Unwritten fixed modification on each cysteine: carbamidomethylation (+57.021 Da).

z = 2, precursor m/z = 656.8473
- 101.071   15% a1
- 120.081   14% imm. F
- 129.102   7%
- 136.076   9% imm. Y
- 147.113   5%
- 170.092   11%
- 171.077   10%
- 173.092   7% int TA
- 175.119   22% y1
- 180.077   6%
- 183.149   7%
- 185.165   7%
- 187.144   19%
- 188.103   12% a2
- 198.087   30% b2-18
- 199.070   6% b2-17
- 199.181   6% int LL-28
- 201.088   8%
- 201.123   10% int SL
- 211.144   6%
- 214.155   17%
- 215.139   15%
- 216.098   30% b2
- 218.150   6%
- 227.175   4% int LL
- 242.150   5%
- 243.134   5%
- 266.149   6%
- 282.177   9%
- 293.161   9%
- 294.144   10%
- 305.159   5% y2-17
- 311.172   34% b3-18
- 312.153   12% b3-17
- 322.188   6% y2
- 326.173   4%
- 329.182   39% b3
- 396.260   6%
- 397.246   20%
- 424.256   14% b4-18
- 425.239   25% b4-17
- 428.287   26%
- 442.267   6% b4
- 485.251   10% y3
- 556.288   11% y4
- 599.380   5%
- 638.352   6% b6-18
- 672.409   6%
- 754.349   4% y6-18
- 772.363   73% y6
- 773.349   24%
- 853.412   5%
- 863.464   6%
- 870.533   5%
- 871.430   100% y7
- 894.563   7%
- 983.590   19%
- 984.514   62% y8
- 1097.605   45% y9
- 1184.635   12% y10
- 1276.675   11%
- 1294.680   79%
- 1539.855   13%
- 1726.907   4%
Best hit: QSLLVDTAYFR - 99%
PTMs: none | Calculated mass: 1311.6823 Da | Cleavages seen: 9 of 10 | Peptide ends: one end was not made by the enzyme

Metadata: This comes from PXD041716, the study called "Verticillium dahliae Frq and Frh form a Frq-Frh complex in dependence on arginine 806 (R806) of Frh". In terms of species, the sample is from Verticillium dahliae JR2. Sample conditions: strain: JR2; material: mycelium; medium: simulated xylem medium; time: 2 days; extract: GFP pull-down eluate. Protease: trypsin. Instrument = Q Exactive HF. Where isotope peaks gave a fragment's charge, it was converted to its singly charged m/z.